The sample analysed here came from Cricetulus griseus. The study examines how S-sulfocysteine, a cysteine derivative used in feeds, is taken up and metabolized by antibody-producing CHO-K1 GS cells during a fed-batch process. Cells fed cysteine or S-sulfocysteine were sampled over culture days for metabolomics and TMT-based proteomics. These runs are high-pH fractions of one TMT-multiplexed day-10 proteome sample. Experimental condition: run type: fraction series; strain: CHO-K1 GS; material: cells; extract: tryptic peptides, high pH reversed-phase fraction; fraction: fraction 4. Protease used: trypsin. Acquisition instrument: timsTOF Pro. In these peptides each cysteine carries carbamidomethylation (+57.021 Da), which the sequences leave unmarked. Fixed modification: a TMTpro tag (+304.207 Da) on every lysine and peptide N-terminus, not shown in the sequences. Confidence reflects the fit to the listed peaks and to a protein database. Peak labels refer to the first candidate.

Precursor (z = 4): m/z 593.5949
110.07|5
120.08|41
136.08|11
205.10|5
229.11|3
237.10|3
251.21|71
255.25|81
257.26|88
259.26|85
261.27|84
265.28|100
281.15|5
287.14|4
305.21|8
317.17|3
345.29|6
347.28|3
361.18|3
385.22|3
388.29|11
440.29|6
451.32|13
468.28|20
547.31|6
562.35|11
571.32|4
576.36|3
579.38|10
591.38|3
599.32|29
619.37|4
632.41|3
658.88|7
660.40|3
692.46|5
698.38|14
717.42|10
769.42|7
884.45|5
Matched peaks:
451.32 y1
579.38 y2
692.46 y3
468.28 b1
599.32 b2
698.38 b3
769.42 b4
884.45 b5
658.88 b6²⁺
562.35 y2-NH3
440.29 a1
571.32 a2
619.37 int(ADK)
120.08 imm. F
305.21 intact tag
Matches:
- YMVADKFSELQK, secure
PTMs: only the fixed ones
Formula: C90[13C]21H178N18[15N]6O29S
From protein: Serine/threonine-protein phosphatase 2A 65 kDa regulatory subunit A beta isoform isoform X3 (Ppp2r1b, A0A9J7FV46)
Protein's organism: Cricetulus griseus
Order not fixed by the main ion series: F7-E9